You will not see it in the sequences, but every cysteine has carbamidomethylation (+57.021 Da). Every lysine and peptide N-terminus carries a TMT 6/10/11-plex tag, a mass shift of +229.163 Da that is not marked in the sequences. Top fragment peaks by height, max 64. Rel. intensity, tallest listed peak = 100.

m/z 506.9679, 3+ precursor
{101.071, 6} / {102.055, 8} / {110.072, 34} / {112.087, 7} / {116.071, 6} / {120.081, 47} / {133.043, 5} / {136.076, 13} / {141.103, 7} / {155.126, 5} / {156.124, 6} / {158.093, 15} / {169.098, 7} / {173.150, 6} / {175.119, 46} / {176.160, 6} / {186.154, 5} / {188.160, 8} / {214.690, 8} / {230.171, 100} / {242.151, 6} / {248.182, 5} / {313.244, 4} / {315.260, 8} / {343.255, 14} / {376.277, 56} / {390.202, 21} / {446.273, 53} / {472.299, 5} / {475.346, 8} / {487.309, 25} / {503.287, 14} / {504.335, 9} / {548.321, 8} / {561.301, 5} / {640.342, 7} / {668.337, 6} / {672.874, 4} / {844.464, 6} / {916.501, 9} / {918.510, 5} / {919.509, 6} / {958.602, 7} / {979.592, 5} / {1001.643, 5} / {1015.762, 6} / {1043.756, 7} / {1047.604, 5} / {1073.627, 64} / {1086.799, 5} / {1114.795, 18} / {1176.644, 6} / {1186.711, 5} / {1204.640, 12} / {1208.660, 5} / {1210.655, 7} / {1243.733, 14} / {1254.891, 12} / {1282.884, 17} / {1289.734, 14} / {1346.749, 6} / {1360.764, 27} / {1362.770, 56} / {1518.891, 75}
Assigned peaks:
mz,ion
175.119,y1
446.273,y4
561.301,y5
1047.604,y7
1176.644,y8
343.255,b1
472.299,b2
958.602,b4
1073.627,b5
1186.711,b6
1243.733,b7
158.093,y1-NH3
315.260,a1
1518.891,precursor
102.055,imm. E
112.087,imm. R-NH3
230.171,intact tag
Suggested sequence: LEKEDLGTR
Reliability: secure, 99%
Other contenders: none in contention
Modifications: only the fixed ones
Chemical formula: C60[13C]8H117N15[15N]2O21
Precursor error: -0.0 ppm
Share of listed intensity explained: 43%
Cleavages seen: 7 of 8
From protein: Centromere/kinetochore protein zw10 homolog (ZW10, O43264)
Organism: Homo sapiens

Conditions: The sample is from Homo sapiens. Recorded for this sample: strain: iPSC line with NKX2-1 GFP and SFTPC tdTomato reporters; material: iPSC-derived alveolar epithelial type 2 cells; genotype: doxycycline-inducible KRAS G12D in AAVS1; extract: whole proteome; tmt mix: doxycycline vs vehicle. The proteins underwent trypsin digestion. Spectrometer: Q Exactive HF-X. Charge deconvolution was applied to those fragments whose charge was readable.